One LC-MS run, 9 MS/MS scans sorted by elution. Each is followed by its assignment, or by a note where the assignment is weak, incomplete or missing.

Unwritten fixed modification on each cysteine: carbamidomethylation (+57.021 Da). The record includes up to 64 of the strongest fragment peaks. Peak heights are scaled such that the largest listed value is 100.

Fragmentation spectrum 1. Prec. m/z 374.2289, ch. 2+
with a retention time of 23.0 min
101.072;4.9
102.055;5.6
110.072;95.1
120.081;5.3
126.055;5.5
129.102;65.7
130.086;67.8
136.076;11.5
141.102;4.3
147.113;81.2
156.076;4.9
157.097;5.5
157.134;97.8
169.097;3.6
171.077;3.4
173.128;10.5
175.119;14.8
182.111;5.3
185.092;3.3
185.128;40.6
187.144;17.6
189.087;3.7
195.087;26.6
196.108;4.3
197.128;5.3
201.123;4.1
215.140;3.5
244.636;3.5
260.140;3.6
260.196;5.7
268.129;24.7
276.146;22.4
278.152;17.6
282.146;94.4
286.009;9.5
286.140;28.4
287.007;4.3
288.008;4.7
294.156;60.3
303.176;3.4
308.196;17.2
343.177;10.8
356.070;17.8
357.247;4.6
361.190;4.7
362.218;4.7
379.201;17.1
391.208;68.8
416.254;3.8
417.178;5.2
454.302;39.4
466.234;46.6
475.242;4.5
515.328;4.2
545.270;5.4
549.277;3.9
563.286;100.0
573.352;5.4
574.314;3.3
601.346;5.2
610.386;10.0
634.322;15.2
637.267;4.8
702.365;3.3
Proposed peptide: HGVPPLK [almost certain]
Modifications: none
From protein: Golgi-associated plant pathogenesis-related protein 1 (GLIPR2, Q9H4G4)
What each peak is:
y_1+	147.11
y_2+	260.20
y_3+	357.25
y_4+	454.30
y_6+	610.39
b_2+	195.09
b_3+	294.16
b_4+	391.21
b_4++	196.11
b_5++	244.64
b_6+	601.35
y_1-H2O+	129.10
y_1-NH3+	130.09
b_3-H2O+	276.15
a_6+	573.35
int. PPL	308.20
immonium H	110.07

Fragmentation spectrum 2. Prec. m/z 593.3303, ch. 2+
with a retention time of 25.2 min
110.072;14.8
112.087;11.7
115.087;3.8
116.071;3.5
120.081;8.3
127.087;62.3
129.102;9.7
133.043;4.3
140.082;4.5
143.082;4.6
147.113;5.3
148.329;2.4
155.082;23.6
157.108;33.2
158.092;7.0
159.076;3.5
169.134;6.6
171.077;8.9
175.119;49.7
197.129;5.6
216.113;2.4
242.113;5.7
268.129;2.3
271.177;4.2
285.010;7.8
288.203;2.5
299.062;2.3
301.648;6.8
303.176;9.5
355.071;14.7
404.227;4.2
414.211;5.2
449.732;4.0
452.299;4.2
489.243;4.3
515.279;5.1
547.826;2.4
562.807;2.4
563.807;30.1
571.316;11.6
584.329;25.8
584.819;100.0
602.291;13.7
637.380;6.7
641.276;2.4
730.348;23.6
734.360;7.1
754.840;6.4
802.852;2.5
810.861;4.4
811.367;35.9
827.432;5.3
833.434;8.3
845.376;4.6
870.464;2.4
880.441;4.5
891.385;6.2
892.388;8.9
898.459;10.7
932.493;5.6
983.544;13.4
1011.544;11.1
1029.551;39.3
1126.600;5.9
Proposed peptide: RPVVGQCTIR [almost certain]
Modifications: only the fixed ones
From protein: Dysferlin (DYSF, O75923)
What each peak is:
y_1+	175.12
y_2+	288.20
y_6+	734.36
y_7+	833.43
y_8+	932.49
y_9+	1029.55
y_9++	515.28
b_4+	452.30
b_6+	637.38
b_8+	898.46
b_8++	449.73
b_9+	1011.54
y_1-H2O+	157.11
y_1-NH3+	158.09
y_2-NH3+	271.18
b_8-H2O+	880.44
a_8+	870.46
a_9+	983.54
p-H2O++	584.33
p-NH3++	584.82
immonium R-NH3	112.09
immonium C(cam)	133.04

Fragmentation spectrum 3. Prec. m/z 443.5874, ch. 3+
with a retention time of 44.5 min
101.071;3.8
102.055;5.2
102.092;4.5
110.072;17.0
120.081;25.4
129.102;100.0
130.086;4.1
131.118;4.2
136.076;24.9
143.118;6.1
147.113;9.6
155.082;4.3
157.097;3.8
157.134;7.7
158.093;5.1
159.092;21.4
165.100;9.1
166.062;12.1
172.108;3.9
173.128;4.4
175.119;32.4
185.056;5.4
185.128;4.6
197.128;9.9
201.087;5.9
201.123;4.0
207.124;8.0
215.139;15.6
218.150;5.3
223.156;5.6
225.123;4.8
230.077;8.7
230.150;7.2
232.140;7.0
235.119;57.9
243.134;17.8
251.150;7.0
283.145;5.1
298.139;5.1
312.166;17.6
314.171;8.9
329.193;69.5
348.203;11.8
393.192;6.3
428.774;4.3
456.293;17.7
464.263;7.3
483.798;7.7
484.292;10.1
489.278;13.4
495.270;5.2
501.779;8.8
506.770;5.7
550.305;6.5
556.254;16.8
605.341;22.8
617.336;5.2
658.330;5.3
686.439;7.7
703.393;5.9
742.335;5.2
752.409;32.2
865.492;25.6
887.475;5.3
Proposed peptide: TKPHLFYIPGR [almost certain]
Modifications: none
From protein: Pinin (PNN, Q9H307)
What each peak is:
y_1+	175.12
y_2+	232.14
y_3+	329.19
y_3++	165.10
y_5+	605.34
y_6+	752.41
y_7+	865.49
y_8++	501.78
y_9++	550.31
b_2+	230.15
b_4+	464.26
b_7+	887.48
y_1-NH3+	158.09
y_3-NH3+	312.17
int. PHL	348.20
int. PHLF	495.27
int. PHLFY	658.33
immonium H	110.07
immonium F	120.08
immonium Y	136.08

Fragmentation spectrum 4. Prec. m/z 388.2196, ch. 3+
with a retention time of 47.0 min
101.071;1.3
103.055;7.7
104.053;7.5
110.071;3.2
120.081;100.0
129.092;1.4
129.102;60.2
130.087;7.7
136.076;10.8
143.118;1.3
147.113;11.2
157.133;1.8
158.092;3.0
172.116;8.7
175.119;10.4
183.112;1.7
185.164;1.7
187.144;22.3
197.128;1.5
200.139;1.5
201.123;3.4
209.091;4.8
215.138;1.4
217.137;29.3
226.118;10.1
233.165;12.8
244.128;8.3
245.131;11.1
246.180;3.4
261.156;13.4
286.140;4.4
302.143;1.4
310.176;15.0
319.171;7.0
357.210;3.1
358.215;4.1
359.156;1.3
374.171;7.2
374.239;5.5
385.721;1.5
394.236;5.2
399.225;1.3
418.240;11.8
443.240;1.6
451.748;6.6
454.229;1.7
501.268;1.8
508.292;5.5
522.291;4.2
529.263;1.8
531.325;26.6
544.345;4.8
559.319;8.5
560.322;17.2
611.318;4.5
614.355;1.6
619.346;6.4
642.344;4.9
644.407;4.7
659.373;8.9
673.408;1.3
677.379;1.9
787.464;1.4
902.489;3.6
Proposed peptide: FLDKDGLINK [almost certain]
Modifications: none
From protein: Cytochrome P450 1B1 (CYP1B1, Q16678)
What each peak is:
y_1+	147.11
y_3+	374.24
y_5+	544.35
y_6+	659.37
y_7+	787.46
y_7++	394.24
y_9++	508.29
b_2+	261.16
b_8+	902.49
b_8++	451.75
y_1-H2O+	129.10
y_1-NH3+	130.09
y_2-NH3+	244.13
y_3-NH3+	357.21
y_6-NH3+	642.34
y_7-NH3++	385.72
b_8-NH3++	443.24
a_2+	233.17
int. DGL	286.14
int. DKD	359.16
int. DGLI	399.23
immonium F	120.08

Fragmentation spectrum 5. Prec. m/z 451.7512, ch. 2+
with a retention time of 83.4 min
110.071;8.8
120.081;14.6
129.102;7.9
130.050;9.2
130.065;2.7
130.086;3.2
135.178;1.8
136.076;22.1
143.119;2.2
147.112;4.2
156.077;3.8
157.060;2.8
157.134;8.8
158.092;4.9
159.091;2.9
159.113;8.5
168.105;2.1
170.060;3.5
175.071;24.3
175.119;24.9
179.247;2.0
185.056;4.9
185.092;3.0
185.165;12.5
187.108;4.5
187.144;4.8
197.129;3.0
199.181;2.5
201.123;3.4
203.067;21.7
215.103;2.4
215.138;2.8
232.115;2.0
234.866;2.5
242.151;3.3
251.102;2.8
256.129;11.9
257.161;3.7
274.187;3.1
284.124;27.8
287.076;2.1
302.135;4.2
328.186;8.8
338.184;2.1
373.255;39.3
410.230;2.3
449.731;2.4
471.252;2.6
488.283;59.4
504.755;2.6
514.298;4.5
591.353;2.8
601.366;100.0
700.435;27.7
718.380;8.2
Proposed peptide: SDVQNLVK [more likely than not]
What each peak is:
y_1+	147.11
y_5+	601.37
y_6+	700.44
b_2+	203.07
b_3+	302.14
y_1-H2O+	129.10
y_1-NH3+	130.09
b_2-H2O+	185.06
b_3-H2O+	284.12
a_2+	175.07

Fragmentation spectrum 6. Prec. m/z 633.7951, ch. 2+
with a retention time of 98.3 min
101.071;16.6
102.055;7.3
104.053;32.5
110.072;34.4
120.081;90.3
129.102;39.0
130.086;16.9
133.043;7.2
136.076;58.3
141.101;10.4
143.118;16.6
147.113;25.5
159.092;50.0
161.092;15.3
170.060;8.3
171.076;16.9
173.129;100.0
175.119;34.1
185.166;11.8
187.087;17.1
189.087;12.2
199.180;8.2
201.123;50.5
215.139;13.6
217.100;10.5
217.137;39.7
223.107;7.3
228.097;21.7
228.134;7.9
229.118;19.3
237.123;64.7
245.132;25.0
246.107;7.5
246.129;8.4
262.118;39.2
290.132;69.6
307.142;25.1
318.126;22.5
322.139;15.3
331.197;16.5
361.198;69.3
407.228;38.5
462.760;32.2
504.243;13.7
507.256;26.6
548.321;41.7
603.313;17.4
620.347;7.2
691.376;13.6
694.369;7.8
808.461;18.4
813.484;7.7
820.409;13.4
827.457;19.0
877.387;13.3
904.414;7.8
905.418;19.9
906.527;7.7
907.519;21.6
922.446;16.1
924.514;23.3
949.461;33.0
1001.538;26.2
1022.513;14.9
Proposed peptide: MWEEAISLCK [almost certain]
Modifications: only the fixed ones
From protein: Dedicator of cytokinesis protein 2 (DOCK2, Q92608)
What each peak is:
y_1+	147.11
y_2+	307.14
y_4+	507.26
y_5+	620.35
y_6+	691.38
y_7+	820.41
y_8+	949.46
b_2+	318.13
y_1-H2O+	129.10
y_1-NH3+	130.09
y_5-NH3+	603.31
a_2+	290.13
immonium E	102.06
immonium M	104.05
immonium C(cam)	133.04
immonium W	159.09

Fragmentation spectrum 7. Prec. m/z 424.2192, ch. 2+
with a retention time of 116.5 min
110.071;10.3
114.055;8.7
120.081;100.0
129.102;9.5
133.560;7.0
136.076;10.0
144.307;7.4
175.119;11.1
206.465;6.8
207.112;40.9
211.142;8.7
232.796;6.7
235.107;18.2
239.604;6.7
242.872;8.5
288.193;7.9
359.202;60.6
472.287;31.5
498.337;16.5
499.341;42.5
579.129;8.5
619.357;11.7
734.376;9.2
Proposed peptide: [+42.0106]-ADFLPSR [almost certain]
Modifications: acetylation on the N-terminus
From protein: Guanine nucleotide-binding protein subunit alpha-13 (GNA13, Q14344)
What each peak is:
y_1+	175.12
y_3+	359.20
y_4+	472.29
y_5+	619.36
y_6+	734.38
b_1+	114.06
immonium F	120.08

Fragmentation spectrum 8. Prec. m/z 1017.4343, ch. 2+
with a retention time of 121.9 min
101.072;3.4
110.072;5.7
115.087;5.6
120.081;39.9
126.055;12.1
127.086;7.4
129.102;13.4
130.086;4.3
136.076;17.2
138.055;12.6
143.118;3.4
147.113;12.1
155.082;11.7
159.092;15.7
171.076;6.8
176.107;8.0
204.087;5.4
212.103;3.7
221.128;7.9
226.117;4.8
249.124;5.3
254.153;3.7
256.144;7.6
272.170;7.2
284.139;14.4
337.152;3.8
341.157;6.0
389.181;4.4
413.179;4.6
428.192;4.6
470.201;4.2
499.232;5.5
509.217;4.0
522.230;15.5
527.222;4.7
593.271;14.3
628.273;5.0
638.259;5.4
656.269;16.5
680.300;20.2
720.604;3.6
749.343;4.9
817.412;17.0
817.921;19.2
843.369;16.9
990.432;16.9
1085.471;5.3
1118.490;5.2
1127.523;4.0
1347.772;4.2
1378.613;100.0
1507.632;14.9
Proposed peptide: ADGPWEPYQFYSASCQK [almost certain]
Modifications: only the fixed ones
From protein: Laminin subunit gamma-3 (LAMC3, Q9Y6N6)
What each peak is:
y_1+	147.11
y_4+	522.23
y_5+	593.27
y_6+	680.30
y_7+	843.37
y_8+	990.43
y_9+	1118.49
y_11+	1378.61
y_12+	1507.63
b_5+	527.22
b_6+	656.27
y_1-H2O+	129.10
y_1-NH3+	130.09
b_5-H2O+	509.22
b_6-H2O+	638.26
a_5+	499.23
a_6+	628.27
int. GP-CO	127.09
int. GP	155.08
int. PW-CO	256.14
int. PW	284.14
int. GPW	341.16
int. PYQ	389.18
int. PWE	413.18
int. GPWE	470.20
immonium Q	101.07
immonium F	120.08
immonium Y	136.08
immonium W	159.09

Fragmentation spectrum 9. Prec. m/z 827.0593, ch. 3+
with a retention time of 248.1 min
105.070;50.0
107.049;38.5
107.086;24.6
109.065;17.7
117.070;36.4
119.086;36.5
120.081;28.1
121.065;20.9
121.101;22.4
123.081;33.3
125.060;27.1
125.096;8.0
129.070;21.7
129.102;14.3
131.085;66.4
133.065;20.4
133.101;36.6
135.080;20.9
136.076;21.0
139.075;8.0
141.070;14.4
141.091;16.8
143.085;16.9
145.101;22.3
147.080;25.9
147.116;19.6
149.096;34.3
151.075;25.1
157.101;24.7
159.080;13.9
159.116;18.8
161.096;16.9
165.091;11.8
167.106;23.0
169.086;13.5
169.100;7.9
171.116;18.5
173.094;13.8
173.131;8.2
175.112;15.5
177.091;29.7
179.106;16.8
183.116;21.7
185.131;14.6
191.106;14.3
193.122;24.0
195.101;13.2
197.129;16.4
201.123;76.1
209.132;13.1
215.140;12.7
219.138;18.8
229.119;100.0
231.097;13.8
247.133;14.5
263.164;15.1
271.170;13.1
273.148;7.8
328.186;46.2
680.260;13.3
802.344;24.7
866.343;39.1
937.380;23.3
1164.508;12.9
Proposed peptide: DLVVTEVTEETVNLAWDNEM[+15.9949]R [highly likely]
Modifications: oxidation on M20
From protein: Tenascin (TNC, P24821)
What each peak is:
y_5+	680.26
y_6+	866.34
y_7+	937.38
y_9+	1164.51
b_2+	229.12
b_3+	328.19
y_6-CH4SO+	802.34
a_2+	201.12

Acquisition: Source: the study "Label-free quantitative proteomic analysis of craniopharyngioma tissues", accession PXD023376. The sample comes from Homo sapiens. Recorded for this sample: material: tumor tissue; clinical group: papillary craniopharyngioma. The peptides come from proteins digested with trypsin. Spectra were acquired by HCD fragmentation; the instrument was Q Exactive Plus.